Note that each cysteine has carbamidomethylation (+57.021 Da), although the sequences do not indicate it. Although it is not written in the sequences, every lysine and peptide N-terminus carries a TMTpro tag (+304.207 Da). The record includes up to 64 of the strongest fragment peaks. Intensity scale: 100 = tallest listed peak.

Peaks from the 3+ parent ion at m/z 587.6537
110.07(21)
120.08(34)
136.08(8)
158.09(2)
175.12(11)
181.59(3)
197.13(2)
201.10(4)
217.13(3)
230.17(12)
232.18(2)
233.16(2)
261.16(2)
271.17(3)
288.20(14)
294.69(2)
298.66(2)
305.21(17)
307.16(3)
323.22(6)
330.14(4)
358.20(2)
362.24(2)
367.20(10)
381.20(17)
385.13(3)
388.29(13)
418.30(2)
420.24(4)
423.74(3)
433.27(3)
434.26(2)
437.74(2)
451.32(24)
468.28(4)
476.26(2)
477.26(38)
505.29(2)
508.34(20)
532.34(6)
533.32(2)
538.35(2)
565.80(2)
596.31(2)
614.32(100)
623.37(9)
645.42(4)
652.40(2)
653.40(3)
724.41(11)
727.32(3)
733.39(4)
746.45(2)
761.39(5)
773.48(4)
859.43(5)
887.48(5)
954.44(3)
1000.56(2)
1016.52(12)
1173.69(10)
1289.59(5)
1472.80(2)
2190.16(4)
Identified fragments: 110.07: H immonium | 120.08: F immonium | 136.08: Y immonium | 233.16: internal FL-28 | 261.16: internal FL | 298.66: b3-18^2+ | 305.21: intact tag | 362.24: b1 | 381.20: b4^2+ | 437.74: b5^2+ | 451.32: y1 | 477.26: b2 | 508.34: y2 | 596.31: b3-18 | 614.32: b3 | 623.37: y3 | 724.41: y4 | 733.39: a4 | 761.39: b4 | 887.48: y5 | 1000.56: y6
Peptide call: GDHFLYTN[Deamidated]GK
Posterior probability: 0.99
Modified residues: deamidation on N8; Chemical formula: C68[13C]14H123N15[15N]4O23; Theoretical neutral mass: 1759.9390 Da; Precursor mass error: +0.1 ppm; Intensity explained: 63%; Bond coverage: 9 of 9; Protein: WD repeat-containing protein 1 (Wdr1, O88342); Location: 29-38; Species: Mus musculus; Neutral mass: 1759.939 Da; Order taken from the database: none

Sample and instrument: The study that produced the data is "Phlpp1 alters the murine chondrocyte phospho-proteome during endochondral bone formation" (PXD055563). The sample was sourced from Mus musculus. Sample details: material: chondrocytes; extract: total protein (unenriched); fraction: 03. Cleavage enzyme: trypsin. Measurements were performed with Orbitrap Fusion Lumos as the instrument.